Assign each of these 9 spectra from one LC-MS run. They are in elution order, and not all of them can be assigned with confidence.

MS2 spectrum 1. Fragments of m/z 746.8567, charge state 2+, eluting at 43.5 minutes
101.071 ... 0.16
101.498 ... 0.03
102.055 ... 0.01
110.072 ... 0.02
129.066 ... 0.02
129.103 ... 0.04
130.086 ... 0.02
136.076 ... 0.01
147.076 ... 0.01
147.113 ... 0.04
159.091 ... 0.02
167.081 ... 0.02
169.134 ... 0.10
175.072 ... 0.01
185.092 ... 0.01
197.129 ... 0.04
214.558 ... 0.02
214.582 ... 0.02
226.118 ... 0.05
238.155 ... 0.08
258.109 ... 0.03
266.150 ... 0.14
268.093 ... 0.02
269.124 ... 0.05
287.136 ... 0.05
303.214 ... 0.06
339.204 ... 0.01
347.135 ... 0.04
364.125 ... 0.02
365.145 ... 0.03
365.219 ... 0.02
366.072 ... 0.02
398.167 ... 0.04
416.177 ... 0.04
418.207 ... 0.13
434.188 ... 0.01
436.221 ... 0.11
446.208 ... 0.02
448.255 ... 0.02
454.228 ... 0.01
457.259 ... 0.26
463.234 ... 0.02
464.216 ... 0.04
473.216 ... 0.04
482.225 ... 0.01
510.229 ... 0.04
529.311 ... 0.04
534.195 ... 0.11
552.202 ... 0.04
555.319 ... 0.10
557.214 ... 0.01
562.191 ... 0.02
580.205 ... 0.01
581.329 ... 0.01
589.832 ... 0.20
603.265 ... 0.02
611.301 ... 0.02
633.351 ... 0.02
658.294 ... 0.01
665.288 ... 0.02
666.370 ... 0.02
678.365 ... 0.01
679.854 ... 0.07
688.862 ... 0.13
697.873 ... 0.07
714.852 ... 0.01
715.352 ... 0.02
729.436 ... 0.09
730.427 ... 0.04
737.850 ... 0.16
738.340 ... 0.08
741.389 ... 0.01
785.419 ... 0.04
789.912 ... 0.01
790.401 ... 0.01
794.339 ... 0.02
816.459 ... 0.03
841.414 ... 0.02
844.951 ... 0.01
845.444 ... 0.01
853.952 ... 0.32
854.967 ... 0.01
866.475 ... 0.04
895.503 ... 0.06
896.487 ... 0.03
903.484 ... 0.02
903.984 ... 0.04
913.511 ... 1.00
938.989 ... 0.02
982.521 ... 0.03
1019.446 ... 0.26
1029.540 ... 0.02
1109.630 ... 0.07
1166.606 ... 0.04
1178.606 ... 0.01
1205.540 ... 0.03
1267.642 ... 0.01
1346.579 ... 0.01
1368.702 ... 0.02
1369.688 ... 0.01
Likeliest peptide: ESS[+79.9663]PVPSPTLDRK (confidence 0.98)
Explained intensity: 46%; Precursor neutral mass: 1491.699 Da; Stretches of unproven order: E1-S3, P4-V5, P8-D11
What each peak is: y1 at 147.11 | y2 at 303.21 | y6²⁺ at 365.22 | y7 at 816.46 | y8 at 913.51 | y8²⁺ at 457.26 | y10 at 1109.63 | y10²⁺ at 555.32 | b5 at 580.21 | y1-H2O at 129.10 | y1-NH3 at 130.09 | y8-H2O at 895.50 | y8-NH3 at 896.49 | y8-H2O²⁺ at 448.26 | y11-H3PO4²⁺ at 589.83 | y12-H3PO4²⁺ at 633.35 | b3-H2O at 366.07 | b5-H3PO4 at 482.23 | b5-H2O at 562.19 | b12-NH3²⁺ at 665.29 | a1 at 102.06 | precursor-H3PO4²⁺ at 697.87 | precursor-H2O²⁺ at 737.85 | precursor-NH3²⁺ at 738.34 | internal PS-H2O at 167.08 | internal PV-CO at 169.13 | internal PS at 185.09 | internal PV at 197.13 | internal S[+79.9663]PV at 364.13 | internal PSPTLD at 611.30

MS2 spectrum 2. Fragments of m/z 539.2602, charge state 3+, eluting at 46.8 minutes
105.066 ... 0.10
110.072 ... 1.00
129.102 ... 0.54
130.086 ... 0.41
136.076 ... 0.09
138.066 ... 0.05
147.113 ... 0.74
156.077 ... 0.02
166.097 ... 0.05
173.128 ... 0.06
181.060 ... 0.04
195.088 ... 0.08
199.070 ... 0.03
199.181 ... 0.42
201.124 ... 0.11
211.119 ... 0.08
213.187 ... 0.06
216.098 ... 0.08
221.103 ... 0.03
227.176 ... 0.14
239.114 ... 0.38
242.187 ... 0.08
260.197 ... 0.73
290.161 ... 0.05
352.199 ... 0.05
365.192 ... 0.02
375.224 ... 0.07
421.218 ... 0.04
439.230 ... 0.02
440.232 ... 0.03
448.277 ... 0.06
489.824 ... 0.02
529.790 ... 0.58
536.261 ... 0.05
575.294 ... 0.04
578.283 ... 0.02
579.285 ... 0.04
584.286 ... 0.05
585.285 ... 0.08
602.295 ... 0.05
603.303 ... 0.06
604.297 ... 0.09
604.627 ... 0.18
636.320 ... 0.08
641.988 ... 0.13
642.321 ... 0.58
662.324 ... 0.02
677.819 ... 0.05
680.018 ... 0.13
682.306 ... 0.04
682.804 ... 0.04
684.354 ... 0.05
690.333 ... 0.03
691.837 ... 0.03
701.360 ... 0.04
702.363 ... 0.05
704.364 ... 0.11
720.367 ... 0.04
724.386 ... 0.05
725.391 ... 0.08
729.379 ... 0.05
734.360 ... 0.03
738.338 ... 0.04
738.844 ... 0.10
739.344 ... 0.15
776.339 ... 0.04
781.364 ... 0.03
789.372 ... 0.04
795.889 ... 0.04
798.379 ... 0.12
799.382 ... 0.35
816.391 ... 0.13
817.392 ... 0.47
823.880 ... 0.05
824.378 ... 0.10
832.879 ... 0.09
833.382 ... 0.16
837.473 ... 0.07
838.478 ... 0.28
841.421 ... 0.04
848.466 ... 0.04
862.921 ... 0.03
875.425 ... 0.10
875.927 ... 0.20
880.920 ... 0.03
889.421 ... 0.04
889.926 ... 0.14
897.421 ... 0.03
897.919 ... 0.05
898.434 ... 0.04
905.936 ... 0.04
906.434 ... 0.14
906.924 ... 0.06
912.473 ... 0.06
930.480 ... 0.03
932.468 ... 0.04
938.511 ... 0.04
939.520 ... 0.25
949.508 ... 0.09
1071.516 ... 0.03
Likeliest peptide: SQESLTEHPSEMLK (confidence 0.99)
Explained intensity: 33%; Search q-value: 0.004; Precursor neutral mass: 1614.759 Da; Stretches of unproven order: S1-Q2, S4-L5, T6-E7, P9-M12
What each peak is: y1 at 147.11 | y2 at 260.20 | y6 at 704.36 | y7 at 841.42 | y7²⁺ at 421.22 | y9 at 1071.52 | y9²⁺ at 536.26 | y11²⁺ at 636.32 | b2 at 216.10 | y1-H2O at 129.10 | y1-NH3 at 130.09 | y2-H2O at 242.19 | y10-NH3²⁺ at 584.29 | y12-H2O²⁺ at 691.84 | b2-NH3 at 199.07 | H immonium at 110.07

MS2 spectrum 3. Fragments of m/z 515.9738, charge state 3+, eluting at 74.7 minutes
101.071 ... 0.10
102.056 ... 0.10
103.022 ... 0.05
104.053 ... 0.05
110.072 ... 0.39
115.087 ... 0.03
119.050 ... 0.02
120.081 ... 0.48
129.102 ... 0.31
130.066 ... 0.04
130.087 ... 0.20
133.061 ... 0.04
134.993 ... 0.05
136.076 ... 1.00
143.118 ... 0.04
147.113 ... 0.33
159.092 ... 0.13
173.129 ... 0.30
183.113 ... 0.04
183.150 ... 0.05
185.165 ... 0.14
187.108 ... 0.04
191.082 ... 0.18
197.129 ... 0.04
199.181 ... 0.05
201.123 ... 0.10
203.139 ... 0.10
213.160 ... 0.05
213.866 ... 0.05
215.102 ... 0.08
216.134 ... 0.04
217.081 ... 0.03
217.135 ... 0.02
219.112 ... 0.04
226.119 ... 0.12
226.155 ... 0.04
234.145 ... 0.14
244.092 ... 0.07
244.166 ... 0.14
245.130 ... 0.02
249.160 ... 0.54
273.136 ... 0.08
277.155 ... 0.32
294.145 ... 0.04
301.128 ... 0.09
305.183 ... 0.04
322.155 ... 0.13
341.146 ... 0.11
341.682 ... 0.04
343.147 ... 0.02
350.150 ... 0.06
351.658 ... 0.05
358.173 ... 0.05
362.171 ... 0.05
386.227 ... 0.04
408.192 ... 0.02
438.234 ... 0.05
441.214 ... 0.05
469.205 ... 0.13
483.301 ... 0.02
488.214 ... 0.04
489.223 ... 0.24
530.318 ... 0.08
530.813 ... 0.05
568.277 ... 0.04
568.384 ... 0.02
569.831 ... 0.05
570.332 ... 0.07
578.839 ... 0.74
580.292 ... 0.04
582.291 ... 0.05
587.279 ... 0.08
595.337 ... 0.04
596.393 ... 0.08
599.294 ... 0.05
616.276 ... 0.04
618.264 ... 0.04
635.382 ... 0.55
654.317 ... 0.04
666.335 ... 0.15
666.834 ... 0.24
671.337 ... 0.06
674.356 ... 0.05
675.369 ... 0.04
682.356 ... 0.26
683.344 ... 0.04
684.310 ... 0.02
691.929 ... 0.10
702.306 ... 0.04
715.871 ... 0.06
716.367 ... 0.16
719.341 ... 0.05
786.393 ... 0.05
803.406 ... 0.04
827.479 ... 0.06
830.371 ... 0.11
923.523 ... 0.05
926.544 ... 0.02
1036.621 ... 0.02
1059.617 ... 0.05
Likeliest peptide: YLLPPRILSSTASK (confidence 0.99)
Explained intensity: 42%; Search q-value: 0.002; Precursor neutral mass: 1544.900 Da; Stretches of unproven order: P5-L8, S9-T11
What each peak is: y1 at 147.11 | y2 at 234.15 | y3 at 305.18 | y6 at 580.29 | y10 at 1059.62 | y10²⁺ at 530.32 | y11²⁺ at 578.84 | y11³⁺ at 386.23 | y12²⁺ at 635.38 | y13²⁺ at 691.93 | b2 at 277.16 | y1-H2O at 129.10 | y1-NH3 at 130.09 | y2-H2O at 216.13 | y7-H2O at 675.37 | y11-H2O²⁺ at 569.83 | y11-NH3²⁺ at 570.33 | b9-NH3 at 1036.62 | a2 at 249.16 | Y immonium at 136.08

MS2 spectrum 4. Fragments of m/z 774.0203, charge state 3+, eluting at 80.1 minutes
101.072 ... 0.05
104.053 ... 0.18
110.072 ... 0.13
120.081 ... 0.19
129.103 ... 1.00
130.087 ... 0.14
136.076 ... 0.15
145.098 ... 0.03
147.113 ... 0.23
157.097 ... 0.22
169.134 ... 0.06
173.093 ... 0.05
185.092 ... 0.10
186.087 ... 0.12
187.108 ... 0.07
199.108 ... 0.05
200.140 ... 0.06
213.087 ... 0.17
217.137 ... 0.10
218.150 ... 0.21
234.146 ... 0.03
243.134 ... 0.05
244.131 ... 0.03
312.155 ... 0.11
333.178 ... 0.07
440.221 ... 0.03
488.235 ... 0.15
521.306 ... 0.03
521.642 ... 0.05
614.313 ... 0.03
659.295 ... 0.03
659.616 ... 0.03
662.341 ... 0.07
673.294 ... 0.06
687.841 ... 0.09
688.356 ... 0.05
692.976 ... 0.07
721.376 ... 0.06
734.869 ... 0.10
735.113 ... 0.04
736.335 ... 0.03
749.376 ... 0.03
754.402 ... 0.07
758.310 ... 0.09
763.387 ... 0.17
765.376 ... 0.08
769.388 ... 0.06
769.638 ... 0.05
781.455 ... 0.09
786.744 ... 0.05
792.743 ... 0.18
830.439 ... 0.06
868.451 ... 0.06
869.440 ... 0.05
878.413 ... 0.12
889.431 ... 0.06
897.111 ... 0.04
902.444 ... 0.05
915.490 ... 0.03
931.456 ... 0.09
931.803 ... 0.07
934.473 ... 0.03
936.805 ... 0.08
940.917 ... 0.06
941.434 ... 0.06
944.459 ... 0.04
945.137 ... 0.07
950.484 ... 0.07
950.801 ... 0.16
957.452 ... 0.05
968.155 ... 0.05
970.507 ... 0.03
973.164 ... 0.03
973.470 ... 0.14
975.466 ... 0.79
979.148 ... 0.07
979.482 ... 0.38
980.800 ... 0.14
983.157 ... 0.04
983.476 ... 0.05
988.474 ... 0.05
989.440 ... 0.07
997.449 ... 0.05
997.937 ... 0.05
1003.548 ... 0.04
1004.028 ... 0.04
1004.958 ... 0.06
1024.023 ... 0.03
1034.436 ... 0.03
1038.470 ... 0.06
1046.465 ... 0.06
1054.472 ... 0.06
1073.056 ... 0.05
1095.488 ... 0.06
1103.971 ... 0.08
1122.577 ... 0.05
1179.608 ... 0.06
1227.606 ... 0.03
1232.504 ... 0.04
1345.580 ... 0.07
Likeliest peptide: DPVQCSRD[-18.0106]VM[+15.9949]ICPDTSLEDAK (confidence 0.65); else DPVQCS[-18.0106]RDVM[+15.9949]ICPDTSLEDAK (confidence 0.20); else something else (confidence 0.15)
Too few site-determining ions to place the modification firmly.
Precursor neutral mass: 2319.039 Da
What each peak is, assuming the first: y1 at 147.11 | y2 at 218.15 | y3 at 333.18 | y6 at 662.34 | y7 at 763.39 | y8 at 878.41 | y9 at 975.47 | y9²⁺ at 488.24 | y17²⁺ at 940.92 | y18²⁺ at 1004.96 | y19²⁺ at 1054.47 | b2 at 213.09 | b3 at 312.16 | b4 at 440.22 | b12 at 1345.58 | b12²⁺ at 673.29 | y1-H2O at 129.10 | y1-NH3 at 130.09 | y2-H2O at 200.14 | y9-H2O at 957.45 | a2 at 185.09 | Q immonium at 101.07 | M immonium at 104.05

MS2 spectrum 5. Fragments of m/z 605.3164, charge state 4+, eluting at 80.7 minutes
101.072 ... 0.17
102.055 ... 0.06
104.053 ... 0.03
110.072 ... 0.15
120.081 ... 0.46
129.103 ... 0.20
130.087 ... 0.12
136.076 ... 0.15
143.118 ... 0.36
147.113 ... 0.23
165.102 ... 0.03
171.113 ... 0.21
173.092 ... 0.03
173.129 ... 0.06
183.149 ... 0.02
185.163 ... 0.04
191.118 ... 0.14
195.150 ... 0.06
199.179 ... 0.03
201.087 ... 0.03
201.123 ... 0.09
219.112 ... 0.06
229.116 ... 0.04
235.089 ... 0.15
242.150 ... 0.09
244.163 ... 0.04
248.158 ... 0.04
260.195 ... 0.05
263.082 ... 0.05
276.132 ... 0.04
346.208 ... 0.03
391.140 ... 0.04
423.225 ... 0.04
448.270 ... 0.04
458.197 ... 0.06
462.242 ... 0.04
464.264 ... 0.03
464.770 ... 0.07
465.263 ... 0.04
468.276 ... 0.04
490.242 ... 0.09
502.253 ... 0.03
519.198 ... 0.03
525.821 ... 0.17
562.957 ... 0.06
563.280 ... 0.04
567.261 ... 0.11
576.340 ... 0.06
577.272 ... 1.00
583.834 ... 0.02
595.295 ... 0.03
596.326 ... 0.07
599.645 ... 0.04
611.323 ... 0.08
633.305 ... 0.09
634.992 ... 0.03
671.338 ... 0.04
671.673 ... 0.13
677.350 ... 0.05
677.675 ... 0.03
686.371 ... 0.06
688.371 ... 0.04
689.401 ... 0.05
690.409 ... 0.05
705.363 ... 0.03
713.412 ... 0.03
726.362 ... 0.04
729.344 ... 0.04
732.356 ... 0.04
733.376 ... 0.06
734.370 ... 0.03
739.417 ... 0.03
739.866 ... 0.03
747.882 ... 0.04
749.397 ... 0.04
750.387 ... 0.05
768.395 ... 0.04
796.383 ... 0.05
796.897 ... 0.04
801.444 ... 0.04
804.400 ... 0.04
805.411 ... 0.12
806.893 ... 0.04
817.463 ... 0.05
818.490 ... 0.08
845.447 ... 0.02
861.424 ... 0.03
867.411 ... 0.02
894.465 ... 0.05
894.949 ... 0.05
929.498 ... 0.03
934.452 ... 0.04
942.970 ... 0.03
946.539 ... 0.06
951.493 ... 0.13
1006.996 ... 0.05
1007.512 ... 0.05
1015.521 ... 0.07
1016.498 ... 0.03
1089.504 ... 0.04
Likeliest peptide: AVAFQNSQTRIIEN[+0.9840]LHDVAYK (confidence 0.75); else something else (confidence 0.25)
Precursor neutral mass: 2417.236 Da
What each peak is: y1 at 147.11 | y6 at 732.36 | y7 at 845.45 | y7²⁺ at 423.23 | y9 at 1089.50 | y15²⁺ at 894.47 | y16²⁺ at 951.49 | y17²⁺ at 1015.52 | y17³⁺ at 677.35 | y18³⁺ at 726.36 | b2 at 171.11 | b3 at 242.15 | y1-H2O at 129.10 | y1-NH3 at 130.09 | y16-NH3²⁺ at 942.97 | y17-NH3²⁺ at 1007.00 | a2 at 143.12 | internal QNSQ at 458.20 | Q immonium at 101.07 | E immonium at 102.06 | H immonium at 110.07 | F immonium at 120.08 | Y immonium at 136.08

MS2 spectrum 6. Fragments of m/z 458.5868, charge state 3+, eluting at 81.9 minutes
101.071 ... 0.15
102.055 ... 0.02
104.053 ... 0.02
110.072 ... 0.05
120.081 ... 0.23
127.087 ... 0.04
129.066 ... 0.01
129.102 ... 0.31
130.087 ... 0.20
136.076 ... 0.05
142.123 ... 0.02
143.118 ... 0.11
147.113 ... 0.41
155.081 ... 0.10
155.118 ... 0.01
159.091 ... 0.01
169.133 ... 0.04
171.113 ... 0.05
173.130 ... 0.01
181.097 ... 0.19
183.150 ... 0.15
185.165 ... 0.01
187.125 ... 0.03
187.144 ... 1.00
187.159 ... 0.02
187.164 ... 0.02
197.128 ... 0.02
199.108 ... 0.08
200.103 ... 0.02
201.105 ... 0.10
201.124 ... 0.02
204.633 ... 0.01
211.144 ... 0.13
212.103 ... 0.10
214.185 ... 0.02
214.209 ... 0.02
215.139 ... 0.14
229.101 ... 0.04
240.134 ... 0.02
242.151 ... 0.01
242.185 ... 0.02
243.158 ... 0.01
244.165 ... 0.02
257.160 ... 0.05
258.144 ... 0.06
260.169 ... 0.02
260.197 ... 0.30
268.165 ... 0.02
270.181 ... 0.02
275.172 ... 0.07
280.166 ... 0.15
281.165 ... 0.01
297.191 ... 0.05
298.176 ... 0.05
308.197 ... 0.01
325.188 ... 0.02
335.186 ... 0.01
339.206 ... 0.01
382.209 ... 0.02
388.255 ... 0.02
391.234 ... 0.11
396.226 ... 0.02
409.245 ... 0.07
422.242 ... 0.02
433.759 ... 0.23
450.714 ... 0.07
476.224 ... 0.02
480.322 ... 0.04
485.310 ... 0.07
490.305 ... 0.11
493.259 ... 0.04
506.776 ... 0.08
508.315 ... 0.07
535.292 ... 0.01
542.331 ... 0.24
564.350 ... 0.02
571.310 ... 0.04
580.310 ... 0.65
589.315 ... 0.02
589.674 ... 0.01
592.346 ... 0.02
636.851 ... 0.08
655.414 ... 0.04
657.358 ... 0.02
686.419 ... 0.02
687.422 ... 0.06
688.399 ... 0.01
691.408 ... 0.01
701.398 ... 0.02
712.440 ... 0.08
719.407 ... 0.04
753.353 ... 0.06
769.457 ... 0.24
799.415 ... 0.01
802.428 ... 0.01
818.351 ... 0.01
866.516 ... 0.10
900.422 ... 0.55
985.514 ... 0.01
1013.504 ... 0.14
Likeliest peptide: TLFGRDLVDD[-18.0106]LK (confidence 0.50); else TLFGRDLVD[-18.0106]DLK (confidence 0.20); else TLFGRD[-18.0106]LVDDLK (confidence 0.15)
Too few site-determining ions to place the modification firmly.
Precursor neutral mass: 1372.739 Da
What each peak is, assuming the first: y1 at 147.11 | y2 at 260.20 | y5 at 571.31 | y7 at 799.42 | y9²⁺ at 506.78 | y10²⁺ at 580.31 | y11²⁺ at 636.85 | b2 at 215.14 | y1-H2O at 129.10 | y1-NH3 at 130.09 | y2-H2O at 242.19 | y3-H2O at 339.21 | b2-H2O at 197.13 | a2 at 187.14 | internal FGRD at 476.22 | F immonium at 120.08

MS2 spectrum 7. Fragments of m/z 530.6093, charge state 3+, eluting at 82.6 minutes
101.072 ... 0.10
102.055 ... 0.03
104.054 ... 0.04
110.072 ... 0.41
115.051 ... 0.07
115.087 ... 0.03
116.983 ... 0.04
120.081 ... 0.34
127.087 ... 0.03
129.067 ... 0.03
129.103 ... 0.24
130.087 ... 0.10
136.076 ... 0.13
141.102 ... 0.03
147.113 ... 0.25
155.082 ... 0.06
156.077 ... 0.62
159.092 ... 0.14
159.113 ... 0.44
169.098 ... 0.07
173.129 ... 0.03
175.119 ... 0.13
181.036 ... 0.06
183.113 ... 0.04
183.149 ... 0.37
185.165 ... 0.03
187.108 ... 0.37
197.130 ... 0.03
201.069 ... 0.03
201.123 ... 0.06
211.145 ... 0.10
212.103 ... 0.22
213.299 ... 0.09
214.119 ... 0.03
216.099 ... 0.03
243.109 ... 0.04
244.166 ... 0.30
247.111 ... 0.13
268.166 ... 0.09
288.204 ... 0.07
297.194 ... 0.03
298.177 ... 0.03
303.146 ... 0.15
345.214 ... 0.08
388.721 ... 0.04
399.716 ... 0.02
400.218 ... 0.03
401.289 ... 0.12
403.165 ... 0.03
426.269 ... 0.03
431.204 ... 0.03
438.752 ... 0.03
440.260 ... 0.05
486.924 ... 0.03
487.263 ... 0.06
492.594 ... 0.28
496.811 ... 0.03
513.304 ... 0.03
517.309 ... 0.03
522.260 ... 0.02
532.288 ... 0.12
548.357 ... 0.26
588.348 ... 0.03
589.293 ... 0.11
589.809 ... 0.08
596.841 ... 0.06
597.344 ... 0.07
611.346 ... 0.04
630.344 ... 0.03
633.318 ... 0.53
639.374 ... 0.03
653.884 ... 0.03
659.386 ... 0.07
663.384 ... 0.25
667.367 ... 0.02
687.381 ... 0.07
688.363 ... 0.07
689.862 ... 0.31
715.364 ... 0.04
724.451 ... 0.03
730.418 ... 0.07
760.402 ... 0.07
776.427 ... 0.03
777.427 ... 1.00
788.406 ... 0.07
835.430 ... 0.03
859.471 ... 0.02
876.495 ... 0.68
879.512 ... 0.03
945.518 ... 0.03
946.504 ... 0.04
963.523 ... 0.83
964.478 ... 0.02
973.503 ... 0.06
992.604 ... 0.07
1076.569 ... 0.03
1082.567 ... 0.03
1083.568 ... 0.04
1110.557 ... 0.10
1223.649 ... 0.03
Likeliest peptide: GGPLSDSYRLIQFH (confidence 0.99)
Explained intensity: 28%; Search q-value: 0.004; Precursor neutral mass: 1588.806 Da; Stretches of unproven order: S5-D6, S7-I11
What each peak is: y1 at 156.08 | y2 at 303.15 | y3 at 431.20 | y8²⁺ at 532.29 | y10²⁺ at 633.32 | y11²⁺ at 689.86 | y12³⁺ at 492.59 | b2 at 115.05 | b3 at 212.10 | internal GPL at 268.17 | internal PLS at 298.18 | Q immonium at 101.07 | H immonium at 110.07 | F immonium at 120.08 | Y immonium at 136.08

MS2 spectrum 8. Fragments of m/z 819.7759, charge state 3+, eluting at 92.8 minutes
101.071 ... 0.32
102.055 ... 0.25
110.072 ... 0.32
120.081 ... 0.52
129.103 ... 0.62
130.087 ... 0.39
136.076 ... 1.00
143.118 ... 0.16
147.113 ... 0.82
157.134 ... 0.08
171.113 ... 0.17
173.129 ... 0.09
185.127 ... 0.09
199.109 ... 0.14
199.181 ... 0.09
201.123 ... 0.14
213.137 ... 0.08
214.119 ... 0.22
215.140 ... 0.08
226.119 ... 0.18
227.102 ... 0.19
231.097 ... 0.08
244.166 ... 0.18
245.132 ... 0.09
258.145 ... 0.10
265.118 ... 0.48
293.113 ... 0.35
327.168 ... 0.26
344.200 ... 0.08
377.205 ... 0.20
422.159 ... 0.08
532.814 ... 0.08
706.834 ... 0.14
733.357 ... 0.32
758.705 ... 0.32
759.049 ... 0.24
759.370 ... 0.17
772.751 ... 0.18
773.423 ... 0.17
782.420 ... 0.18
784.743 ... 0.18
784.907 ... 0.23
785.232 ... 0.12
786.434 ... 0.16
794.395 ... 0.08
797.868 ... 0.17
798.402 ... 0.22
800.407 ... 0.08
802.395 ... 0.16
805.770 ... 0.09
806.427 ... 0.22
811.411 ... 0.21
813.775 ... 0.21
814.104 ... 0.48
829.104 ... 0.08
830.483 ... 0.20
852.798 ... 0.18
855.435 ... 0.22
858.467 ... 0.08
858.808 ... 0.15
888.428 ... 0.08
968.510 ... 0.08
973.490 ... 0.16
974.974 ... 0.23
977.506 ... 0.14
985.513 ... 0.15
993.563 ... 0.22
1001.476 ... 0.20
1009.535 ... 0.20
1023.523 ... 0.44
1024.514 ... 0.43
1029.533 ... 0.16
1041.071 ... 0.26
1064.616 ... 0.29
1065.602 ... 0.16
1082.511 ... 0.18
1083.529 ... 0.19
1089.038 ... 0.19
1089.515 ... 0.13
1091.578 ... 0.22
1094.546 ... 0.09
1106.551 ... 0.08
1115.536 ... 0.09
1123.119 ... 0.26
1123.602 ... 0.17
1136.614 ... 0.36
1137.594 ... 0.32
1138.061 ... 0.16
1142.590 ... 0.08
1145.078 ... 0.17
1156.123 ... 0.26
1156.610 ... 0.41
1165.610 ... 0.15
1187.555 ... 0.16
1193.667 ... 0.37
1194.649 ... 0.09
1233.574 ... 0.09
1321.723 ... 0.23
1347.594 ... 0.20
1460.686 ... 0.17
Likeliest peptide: [+43.0058]-AVNLSRNGPALQEAYVRVVTEK (confidence 0.75); else something else (confidence 0.25)
Precursor neutral mass: 2456.306 Da
What each peak is: y1 at 147.11 | y3 at 377.21 | y8 at 993.56 | y9 at 1064.62 | y9²⁺ at 532.81 | y10 at 1193.67 | y11 at 1321.72 | y19²⁺ at 1065.60 | b2 at 214.12 | b8 at 855.44 | b10 at 1023.52 | b11 at 1136.61 | b19²⁺ at 1041.07 | b20²⁺ at 1091.58 | b21²⁺ at 1156.12 | y1-H2O at 129.10 | y1-NH3 at 130.09 | y2-H2O at 258.15 | precursor-H2O³⁺ at 813.78 | precursor-NH3³⁺ at 814.10 | internal GPA at 226.12 | Q immonium at 101.07 | E immonium at 102.06 | Y immonium at 136.08

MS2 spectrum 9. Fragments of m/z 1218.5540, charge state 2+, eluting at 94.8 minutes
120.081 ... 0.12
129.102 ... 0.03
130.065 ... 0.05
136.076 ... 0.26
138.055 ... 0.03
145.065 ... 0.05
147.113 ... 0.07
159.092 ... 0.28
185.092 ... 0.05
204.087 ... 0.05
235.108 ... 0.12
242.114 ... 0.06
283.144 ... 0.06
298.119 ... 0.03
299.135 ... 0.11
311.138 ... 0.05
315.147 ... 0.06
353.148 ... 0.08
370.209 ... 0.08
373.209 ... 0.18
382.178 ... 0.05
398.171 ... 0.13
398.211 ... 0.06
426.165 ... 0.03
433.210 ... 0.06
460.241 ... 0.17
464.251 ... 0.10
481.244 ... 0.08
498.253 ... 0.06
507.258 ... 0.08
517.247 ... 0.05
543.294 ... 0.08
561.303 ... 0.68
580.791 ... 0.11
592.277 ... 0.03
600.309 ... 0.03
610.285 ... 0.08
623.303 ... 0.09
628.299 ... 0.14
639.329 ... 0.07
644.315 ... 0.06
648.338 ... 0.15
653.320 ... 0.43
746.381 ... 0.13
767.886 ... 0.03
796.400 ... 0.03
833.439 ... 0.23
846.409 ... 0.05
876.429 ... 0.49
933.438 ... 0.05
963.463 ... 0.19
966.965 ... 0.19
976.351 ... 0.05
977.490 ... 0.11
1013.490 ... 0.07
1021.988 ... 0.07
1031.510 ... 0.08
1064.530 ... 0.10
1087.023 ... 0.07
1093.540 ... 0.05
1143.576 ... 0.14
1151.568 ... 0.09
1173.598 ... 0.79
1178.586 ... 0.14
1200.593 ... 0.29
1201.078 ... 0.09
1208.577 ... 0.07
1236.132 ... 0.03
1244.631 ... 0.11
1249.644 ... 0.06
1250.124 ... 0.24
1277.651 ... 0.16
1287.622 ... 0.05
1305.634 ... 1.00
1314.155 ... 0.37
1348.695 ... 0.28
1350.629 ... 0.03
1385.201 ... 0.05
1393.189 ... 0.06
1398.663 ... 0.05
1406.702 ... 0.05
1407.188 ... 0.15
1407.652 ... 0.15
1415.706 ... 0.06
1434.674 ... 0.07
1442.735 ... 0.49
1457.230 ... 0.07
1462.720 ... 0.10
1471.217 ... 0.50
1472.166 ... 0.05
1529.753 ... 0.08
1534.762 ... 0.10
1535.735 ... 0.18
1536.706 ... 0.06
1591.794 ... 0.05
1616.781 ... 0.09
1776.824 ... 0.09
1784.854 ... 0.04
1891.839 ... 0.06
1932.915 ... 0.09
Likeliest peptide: YAYFN[+0.9840]GCSSPTAPLSPMSPPGYK (confidence 0.98)
Explained intensity: 30%; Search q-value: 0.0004; Precursor neutral mass: 2435.093 Da; Stretches of unproven order: Y1-A2, F4-N5, G6-S9, P10-T11, P13-L14, P16-M17, P20-Y22
What each peak is: y1 at 147.11 | y4 at 464.25 | y5 at 561.30 | y6 at 648.34 | y8 at 876.43 | y9 at 963.46 | y11 at 1173.60 | y12 at 1244.63 | y14 at 1442.74 | y18 at 1776.82 | b2 at 235.11 | b3 at 398.17 | y1-H2O at 129.10 | b9-H2O at 976.35 | internal AYF at 382.18 | internal YFN[+0.9840] at 426.17 | F immonium at 120.08 | Y immonium at 136.08

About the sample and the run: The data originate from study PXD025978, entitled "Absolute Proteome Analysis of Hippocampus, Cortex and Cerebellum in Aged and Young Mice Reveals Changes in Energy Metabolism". Sample origin: Mus musculus. Recorded for this sample: strain: C57BL/10J; extract: SDS lysate, MED FASP LysC and trypsin digest. Enzyme: trypsin. Instrument: Q Exactive HF; fragmentation: HCD.